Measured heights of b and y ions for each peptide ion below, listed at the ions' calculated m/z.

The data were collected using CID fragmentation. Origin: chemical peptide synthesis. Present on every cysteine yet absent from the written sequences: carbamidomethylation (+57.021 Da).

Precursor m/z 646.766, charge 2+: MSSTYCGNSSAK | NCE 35
723.3090 <1.00> "y7"
886.3723 <0.65> "y8"
563.2784 <0.50> "y6"
1074.4520 <0.37> "y10"
987.4200 <0.30> "y9"
537.7297 <0.25> "y10 2+"
581.2457 <0.16> "y11 2+"
1161.4841 <0.16> "y11"
1075.3820 <0.14> "b10"
443.6898 <0.13> "y8 2+"
570.2228 <0.13> "b5"
988.3499 <0.11> "b9"
392.2140 <0.09> "y4"
506.2569 <0.08> "y5"
219.0798 <0.07> "b2"
494.2137 <0.06> "y9 2+"
730.2535 <0.05> "b6"
305.1819 <0.05> "y3"
306.1118 <0.04> "b3"
1146.4191 <0.04> "b11"
407.1595 <0.04> "b4"
901.3179 <0.02> "b8"
218.1499 <0.02> "y2"
787.2750 <0.01> "b7"
362.1581 <0.01> "y7 2+"
282.1428 <0.01> "y6 2+"

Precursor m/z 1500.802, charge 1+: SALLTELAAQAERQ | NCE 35
1354.7325 <1.00> "b13"
886.4741 <0.63> "y8"
1342.7325 <0.15> "y12"
870.4931 <0.11> "b9"
1229.6484 <0.10> "y11"
1069.5887 <0.09> "b11"
1116.5643 <0.08> "y10"
799.4560 <0.07> "b8"
998.5517 <0.06> "b10"
1015.5167 <0.06> "y9"
728.4189 <0.05> "b7"
773.3900 <0.04> "y7"
702.3529 <0.04> "y6"
615.3348 <0.03> "b6"
1413.7697 <0.03> "y13"
631.3158 <0.03> "y5"
503.2572 <0.02> "y4"
1198.6313 <0.02> "b12"
486.2922 <0.02> "b5"
432.2201 <0.01> "y3"

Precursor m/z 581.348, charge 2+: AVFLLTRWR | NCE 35
496.2954 <1.00> "y7 2+"
987.5775 <0.75> "b8"
318.1812 <0.75> "b3"
801.4981 <0.65> "b7"
361.1983 <0.54> "y2"
618.3470 <0.34> "y4"
731.4311 <0.34> "y5"
431.2653 <0.28> "b4"
175.1190 <0.19> "y1"
544.3494 <0.15> "b5"
545.8297 <0.13> "y8 2+"
844.5152 <0.13> "y6"
517.2994 <0.12> "y3"
991.5836 <0.12> "y7"
171.1128 <0.08> "b2"
366.2192 <0.08> "y5 2+"
645.3970 <0.04> "b6"
401.2527 <0.04> "b7 2+"
494.2924 <0.02> "b8 2+"
309.6772 <0.01> "y4 2+"

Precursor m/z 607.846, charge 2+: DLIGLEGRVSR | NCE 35
550.3328 <1.00> "y10 2+"
574.3420 <0.20> "y5"
493.7907 <0.18> "y9 2+"
1040.5735 <0.10> "b10"
399.2238 <0.08> "b4"
816.4686 <0.08> "y7"
437.2487 <0.07> "y8 2+"
641.3505 <0.07> "b6"
229.1183 <0.07> "b2"
873.4901 <0.06> "y8"
361.2194 <0.05> "y3"
703.3846 <0.05> "y6"
287.6746 <0.04> "y5 2+"
512.3079 <0.04> "b5"
175.1190 <0.04> "y1"
698.3719 <0.04> "b7"
854.4730 <0.04> "b8"
477.2744 <0.04> "b9 2+"
342.2024 <0.04> "b3"
517.3205 <0.04> "y4"
262.1510 <0.03> "y2"
408.7379 <0.03> "y7 2+"
953.5414 <0.03> "b9"
427.7402 <0.03> "b8 2+"
986.5742 <0.02> "y9"
352.1959 <0.01> "y6 2+"

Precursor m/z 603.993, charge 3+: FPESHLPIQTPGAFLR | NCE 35
660.3828 <1.00> "y6"
330.6950 <0.45> "y6 2+"
575.7982 <0.42> "b10 2+"
761.4304 <0.31> "y7"
550.3166 <0.29> "y10 2+"
711.3461 <0.25> "b6"
563.3300 <0.22> "y5"
598.2620 <0.15> "b5"
921.4828 <0.13> "b8"
461.2031 <0.11> "b4"
461.2451 <0.11> "b8 2+"
1150.5891 <0.10> "b10"
381.2189 <0.10> "y7 2+"
889.4890 <0.09> "y8"
506.3085 <0.06> "y4"
404.7030 <0.06> "b7 2+"
1049.5415 <0.06> "b9"
435.2714 <0.04> "y3"
445.2481 <0.03> "y8 2+"
718.9041 <0.03> "y13 2+"
652.8353 <0.02> "b12 2+"
245.1284 <0.02> "b2"
374.1711 <0.02> "b3"
282.1686 <0.02> "y5 2+"
808.3988 <0.02> "b7"
675.3881 <0.01> "y12 2+"
288.2030 <0.01> "y2"
175.1190 <0.01> "y1"
1099.6259 <0.01> "y10"
356.1767 <0.01> "b6 2+"
1002.5731 <0.01> "y9"
218.1394 <0.01> "y3 2+"
1212.7100 <0.01> "y11"

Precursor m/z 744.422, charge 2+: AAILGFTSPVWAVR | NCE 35
915.5047 <1.00> "y8"
814.4570 <0.74> "y7"
727.4250 <0.72> "y6"
1119.5946 <0.66> "y10"
674.3872 <0.35> "b7"
1062.5731 <0.34> "y9"
573.3395 <0.32> "b6"
616.8430 <0.29> "y11 2+"
673.3850 <0.22> "y12 2+"
761.4192 <0.14> "b8"
531.3038 <0.13> "y4"
369.2496 <0.12> "b4"
1313.7252 <0.10> "b13"
426.2711 <0.10> "b5"
1232.6786 <0.10> "y11"
345.2245 <0.09> "y3"
256.1656 <0.08> "b3"
957.5404 <0.07> "b10"
1143.6198 <0.07> "b11"
1214.6569 <0.05> "b12"
630.3722 <0.04> "y5"
274.1874 <0.04> "y2"
708.9036 <0.02> "y13 2+"
560.3009 <0.01> "y10 2+"
858.4720 <0.01> "b9"
458.2560 <0.01> "y8 2+"
1345.7627 <0.01> "y12"

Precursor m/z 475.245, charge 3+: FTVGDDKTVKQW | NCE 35
588.3064 <1.00> "y10 2+"
452.7480 <0.22> "y7 2+"
538.7722 <0.22> "y9 2+"
638.8303 <0.14> "y11 2+"
249.1234 <0.12> "b2"
520.2402 <0.03> "b5"
231.1290 <0.03> "y3 2+"
331.1870 <0.02> "y5 2+"
661.3668 <0.02> "y5"
395.2345 <0.02> "y6 2+"
610.3195 <0.02> "b11 2+"
461.2507 <0.02> "y3"
560.3191 <0.02> "y4"
635.2672 <0.01> "b6"
205.0972 <0.01> "y1"
510.2614 <0.01> "y8 2+"
333.1557 <0.01> "y2"
763.3621 <0.01> "b7"
432.7085 <0.01> "b8 2+"
789.4617 <0.01> "y6"
546.2902 <0.01> "b10 2+"
382.1847 <0.01> "b7 2+"
904.4887 <0.01> "y7"
405.2133 <0.01> "b4"
348.1918 <0.01> "b3"
280.6632 <0.01> "y4 2+"
864.4098 <0.01> "b8"
963.4782 <0.01> "b9"
1091.5731 <0.01> "b10"
1076.5371 <0.01> "y9"
482.2427 <0.01> "b9 2+"
1019.5156 <0.01> "y8"

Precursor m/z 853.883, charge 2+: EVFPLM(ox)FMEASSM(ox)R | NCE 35
666.2933 <1.00> "y11 2+"
739.8275 <0.70> "y12 2+"
1331.5792 <0.26> "y11"
974.4070 <0.11> "y8"
696.2981 <0.11> "y6"
827.3386 <0.07> "y7"
496.2184 <0.07> "y4"
1121.4424 <0.07> "y9"
567.2555 <0.07> "y5"
409.1864 <0.03> "y3"
1211.5475 <0.03> "b10"
1140.5104 <0.02> "b9"
1011.4678 <0.02> "b8"
733.3589 <0.02> "b6"
376.1867 <0.02> "b3"
1234.5265 <0.02> "y10"
1478.6477 <0.02> "y12"
1298.5796 <0.01> "b11"
789.3617 <0.01> "y13 2+"
1532.6470 <0.01> "b13"
880.4274 <0.01> "b7"
586.3235 <0.01> "b5"
561.2249 <0.01> "y9 2+"
322.1544 <0.01> "y2"
617.7669 <0.01> "y10 2+"
1385.6116 <0.01> "b12"
473.2395 <0.01> "b4"
414.1729 <0.01> "y7 2+"
1577.7161 <0.01> "y13"

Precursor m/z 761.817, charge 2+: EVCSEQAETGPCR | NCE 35
590.2715 <1.00> "y5"
489.2238 <0.90> "y4"
647.7612 <0.77> "y11 2+"
719.3141 <0.59> "y6"
790.3512 <0.54> "y7"
918.4098 <0.42> "y8"
432.2024 <0.37> "y3"
1034.4095 <0.29> "b9"
933.3618 <0.28> "b8"
1134.4844 <0.24> "y10"
804.3193 <0.17> "b7"
1091.4310 <0.15> "b10"
1047.4524 <0.14> "y9"
733.2821 <0.11> "b6"
605.2236 <0.08> "b5"
1348.5144 <0.05> "b12"
1294.5150 <0.05> "y11"
389.1489 <0.05> "b3"
697.2953 <0.03> "y12 2+"
476.1810 <0.01> "b4"
335.1496 <0.01> "y2"
459.7085 <0.01> "y8 2+"
567.7458 <0.01> "y10 2+"
1188.4838 <0.01> "b11"
524.2299 <0.01> "y9 2+"
229.1183 <0.01> "b2"
360.1607 <0.01> "y6 2+"

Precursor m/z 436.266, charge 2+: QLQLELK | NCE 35
502.3235 <1.00> "y4"
260.1969 <0.63> "y2"
389.2395 <0.26> "y3"
147.1128 <0.21> "y1"
630.3821 <0.10> "y5"
242.1499 <0.07> "b2"
315.6947 <0.05> "y5 2+"
612.3351 <0.04> "b5"
372.2367 <0.02> "y6 2+"
725.4192 <0.01> "b6"
483.2926 <0.01> "b4"
370.2085 <0.01> "b3"
743.4662 <0.01> "y6"